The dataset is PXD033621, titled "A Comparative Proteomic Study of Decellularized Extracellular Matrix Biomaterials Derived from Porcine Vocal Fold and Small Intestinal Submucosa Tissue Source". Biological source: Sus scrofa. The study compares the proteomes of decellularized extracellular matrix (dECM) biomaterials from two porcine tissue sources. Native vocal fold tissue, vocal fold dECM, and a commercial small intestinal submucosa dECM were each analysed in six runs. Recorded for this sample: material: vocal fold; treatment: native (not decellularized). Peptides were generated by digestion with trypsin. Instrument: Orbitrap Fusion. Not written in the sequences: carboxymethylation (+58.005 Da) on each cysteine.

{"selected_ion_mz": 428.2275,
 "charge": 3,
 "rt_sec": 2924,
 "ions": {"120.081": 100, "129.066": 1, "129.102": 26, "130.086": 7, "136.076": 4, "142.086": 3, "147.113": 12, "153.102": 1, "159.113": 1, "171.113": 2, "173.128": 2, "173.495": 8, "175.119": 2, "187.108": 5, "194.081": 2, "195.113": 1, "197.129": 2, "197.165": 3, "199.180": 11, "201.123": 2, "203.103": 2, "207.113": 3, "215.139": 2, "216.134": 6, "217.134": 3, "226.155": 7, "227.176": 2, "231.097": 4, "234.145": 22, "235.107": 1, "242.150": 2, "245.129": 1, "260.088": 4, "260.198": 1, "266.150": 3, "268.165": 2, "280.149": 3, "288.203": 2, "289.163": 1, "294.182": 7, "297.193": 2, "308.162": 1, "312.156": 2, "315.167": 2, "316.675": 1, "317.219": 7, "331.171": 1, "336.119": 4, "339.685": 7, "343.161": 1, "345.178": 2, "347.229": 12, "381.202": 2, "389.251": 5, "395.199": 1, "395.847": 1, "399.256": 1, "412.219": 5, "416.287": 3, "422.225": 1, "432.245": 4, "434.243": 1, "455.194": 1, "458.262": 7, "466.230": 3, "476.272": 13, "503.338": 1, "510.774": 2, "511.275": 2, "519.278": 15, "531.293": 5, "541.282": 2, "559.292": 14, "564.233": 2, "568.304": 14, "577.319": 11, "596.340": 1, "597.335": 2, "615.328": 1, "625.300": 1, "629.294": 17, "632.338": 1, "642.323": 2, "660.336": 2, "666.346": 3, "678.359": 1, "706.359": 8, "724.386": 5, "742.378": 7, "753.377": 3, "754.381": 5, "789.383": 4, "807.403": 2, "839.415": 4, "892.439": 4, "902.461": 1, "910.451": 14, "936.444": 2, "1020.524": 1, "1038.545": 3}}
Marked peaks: {"y1 +K": 147.113, "y2 +S": 234.145, "y3 +I": 347.229, "y4 +E": 476.272, "y5 +T": 577.319, "y5++": 289.163, "y6 +F": 724.386, "y7 +D": 839.415, "y8 +A": 910.451, "y9 +K": 1038.545, "y10++ +P": 568.304, "b2 +FP": 245.129, "b5 +KAD": 559.292, "b5++": 280.149, "b6 +F": 706.359, "b7 +T": 807.403, "b8 +E": 936.444, "y1-H2O": 129.102, "y1-NH3": 130.086, "y2-H2O": 216.134, "y4-H2O": 458.262, "y8-H2O": 892.439, "y9-H2O++": 510.774, "b5-H2O": 541.282, "b7-H2O++": 395.199, "a2": 217.134, "a5": 531.293, "a6": 678.359, "precursor-H2O+++": 422.225, "int(IS-CO)": 173.128, "int(IS)": 201.123, "int(TE-CO)": 203.103, "int(PK)": 226.155, "int(TE)": 231.097, "int(PKA)": 297.193, "int(KAD)": 315.167, "int(PKAD)": 412.219, "int(PKADFT)": 660.336, "imm(F)": 120.081}
Likeliest peptide: FPKADFTEISK
P(correct): 99%
Formula: C60H91N13O18
Monoisotopic mass: 1281.6605 Da
Backbone bonds with an ion: 10 of 10
Precursor neutral mass: 1281.661 Da
Residues the ladder does not order: none